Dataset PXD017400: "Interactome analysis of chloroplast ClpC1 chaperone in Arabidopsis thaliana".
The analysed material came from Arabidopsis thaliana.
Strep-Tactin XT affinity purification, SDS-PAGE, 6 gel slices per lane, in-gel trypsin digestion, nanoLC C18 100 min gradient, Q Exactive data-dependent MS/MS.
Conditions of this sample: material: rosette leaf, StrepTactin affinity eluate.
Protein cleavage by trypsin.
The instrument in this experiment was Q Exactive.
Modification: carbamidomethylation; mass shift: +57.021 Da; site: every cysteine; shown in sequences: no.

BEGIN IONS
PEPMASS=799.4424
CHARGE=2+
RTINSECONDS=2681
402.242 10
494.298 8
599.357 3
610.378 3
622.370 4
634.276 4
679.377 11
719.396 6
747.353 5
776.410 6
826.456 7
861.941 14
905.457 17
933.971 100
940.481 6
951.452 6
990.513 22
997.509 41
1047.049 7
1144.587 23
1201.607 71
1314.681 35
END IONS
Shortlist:
  IAVLGFGNFGQFLSK - almost certain
Formula: C77H116N18O19 | Calculated monoisotopic mass: 1596.8664 Da | Explained intensity: 49% | Bond coverage: 8 of 14 | Order not shown by the fragments: I1-V3, G10-Q11, F12-K15
Assignments: 494.298: y4 | 679.377: y6 +GQ | 826.456: y7 +F | 940.481: y8 +N | 997.509: y9 +G | 1144.587: y10 +F | 1201.607: y11 +G | 1314.681: y12 +L